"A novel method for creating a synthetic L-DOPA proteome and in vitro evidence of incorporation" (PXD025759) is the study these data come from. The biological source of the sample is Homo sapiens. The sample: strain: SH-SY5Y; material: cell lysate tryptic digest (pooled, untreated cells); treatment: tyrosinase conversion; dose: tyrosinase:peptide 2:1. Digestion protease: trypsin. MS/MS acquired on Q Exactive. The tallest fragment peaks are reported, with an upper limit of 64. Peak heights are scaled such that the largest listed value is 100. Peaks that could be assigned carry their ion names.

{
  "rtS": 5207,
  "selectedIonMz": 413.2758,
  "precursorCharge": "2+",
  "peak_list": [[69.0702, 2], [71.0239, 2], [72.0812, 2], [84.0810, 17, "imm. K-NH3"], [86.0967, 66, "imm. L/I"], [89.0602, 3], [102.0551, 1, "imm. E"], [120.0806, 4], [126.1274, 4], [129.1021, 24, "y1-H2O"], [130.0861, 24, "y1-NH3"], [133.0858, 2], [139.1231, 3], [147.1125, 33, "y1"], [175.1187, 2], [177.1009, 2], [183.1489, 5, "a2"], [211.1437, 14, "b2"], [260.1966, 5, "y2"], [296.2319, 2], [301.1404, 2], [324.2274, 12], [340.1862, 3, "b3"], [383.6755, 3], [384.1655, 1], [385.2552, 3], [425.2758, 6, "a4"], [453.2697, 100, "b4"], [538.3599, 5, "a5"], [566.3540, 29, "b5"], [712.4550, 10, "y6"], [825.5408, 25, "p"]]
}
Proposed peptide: LPELLLK [80%]
Measured neutral mass: 824.537 Da